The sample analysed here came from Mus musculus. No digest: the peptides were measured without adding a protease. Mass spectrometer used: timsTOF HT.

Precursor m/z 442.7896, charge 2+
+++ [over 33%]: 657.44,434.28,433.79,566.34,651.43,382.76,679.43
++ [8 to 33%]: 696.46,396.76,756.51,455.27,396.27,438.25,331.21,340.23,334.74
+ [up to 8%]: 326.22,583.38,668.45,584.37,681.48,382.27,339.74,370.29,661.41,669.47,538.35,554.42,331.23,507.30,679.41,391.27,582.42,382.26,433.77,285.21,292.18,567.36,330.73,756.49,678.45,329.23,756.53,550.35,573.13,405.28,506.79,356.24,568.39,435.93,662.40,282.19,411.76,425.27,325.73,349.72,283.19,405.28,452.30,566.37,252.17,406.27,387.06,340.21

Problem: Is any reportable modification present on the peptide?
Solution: No, none to report.

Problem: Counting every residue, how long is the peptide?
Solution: A total of 8 residues.

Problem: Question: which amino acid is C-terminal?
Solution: That is glycine (G).

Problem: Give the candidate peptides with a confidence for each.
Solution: QVARKLLG
Posterior probability: 99%

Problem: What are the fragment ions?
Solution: 657.44 = y6; 329.23 = y6(2+); 756.51 = y7 +V; 455.27 = b4; 583.38 = b5 +K; 292.18 = b5(2+); 696.46 = b6 +L; 405.28 = b7(2+) +L; 438.25 = b4-NH3; 566.34 = b5-NH3; 283.19 = b5-H2O(2+); 678.45 = b6-H2O; 679.43 = b6-NH3; 340.21 = b6-NH3(2+); 396.27 = b7-H2O(2+); 396.76 = b7-NH3(2+); 433.79 = precursor-H2O(2+); 434.28 = precursor-NH3(2+); 285.21 = internal-RK; 356.24 = internal-ARK

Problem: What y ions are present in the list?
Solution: y6 and y7.

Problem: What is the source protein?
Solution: Proline dehydrogenase 1, mitochondrial (Prodh, Q9WU79), residues 93 to 100.

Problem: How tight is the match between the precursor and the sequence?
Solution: We calculate m/z 442.7874, so the error is +4.9 ppm.